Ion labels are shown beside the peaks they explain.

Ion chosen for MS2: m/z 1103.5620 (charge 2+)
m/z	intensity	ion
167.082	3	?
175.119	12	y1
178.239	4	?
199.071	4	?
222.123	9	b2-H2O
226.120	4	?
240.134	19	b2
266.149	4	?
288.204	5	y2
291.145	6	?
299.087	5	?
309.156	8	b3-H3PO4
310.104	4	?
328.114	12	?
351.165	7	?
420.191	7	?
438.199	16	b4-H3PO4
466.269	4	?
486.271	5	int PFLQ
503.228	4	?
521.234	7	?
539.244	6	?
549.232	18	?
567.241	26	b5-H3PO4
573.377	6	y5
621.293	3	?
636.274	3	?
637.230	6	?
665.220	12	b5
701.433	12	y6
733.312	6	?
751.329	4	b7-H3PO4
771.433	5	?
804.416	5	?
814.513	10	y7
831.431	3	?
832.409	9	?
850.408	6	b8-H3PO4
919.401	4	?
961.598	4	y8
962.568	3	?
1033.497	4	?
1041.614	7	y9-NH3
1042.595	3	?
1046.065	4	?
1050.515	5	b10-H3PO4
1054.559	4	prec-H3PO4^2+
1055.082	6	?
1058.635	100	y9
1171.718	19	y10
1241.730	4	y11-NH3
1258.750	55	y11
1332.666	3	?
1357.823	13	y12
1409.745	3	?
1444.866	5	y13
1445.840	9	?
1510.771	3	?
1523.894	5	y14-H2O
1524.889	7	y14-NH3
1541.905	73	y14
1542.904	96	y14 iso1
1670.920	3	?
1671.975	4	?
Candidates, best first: {"(pyro)-QKS(ph)EEPSVSLPFLQTALLR": 0.99}
Modifications: cyclisation to pyroglutamate on the N-terminus and phosphorylation on S3
Elemental formula: C96H157N24O33P
Calculated monoisotopic mass: 2205.1083 Da
Explained intensity: 74%
Bond coverage: 13 of 18
Source protein: Centrosomal protein of 170 kDa (Cep170, Q6A065)
Location: 441-459
Order not fixed by the main ion series: Q1-K2, S3-E5, T15-L17

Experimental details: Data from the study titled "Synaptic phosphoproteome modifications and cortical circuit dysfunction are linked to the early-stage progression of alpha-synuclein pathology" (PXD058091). The sample material stems from Mus musculus. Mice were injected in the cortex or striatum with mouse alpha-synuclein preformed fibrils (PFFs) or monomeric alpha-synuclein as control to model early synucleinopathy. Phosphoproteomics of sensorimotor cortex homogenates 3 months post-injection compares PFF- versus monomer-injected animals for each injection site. Recorded for this sample: strain: C57; material: sensorimotor cortex homogenate; treatment: monomeric alpha-synuclein (control); time: 3 months post-injection; extract: phosphopeptide enrichment (PolyMAC). Proteins were cut into peptides with trypsin. Spectra were recorded on Orbitrap Fusion Lumos using HCD fragmentation.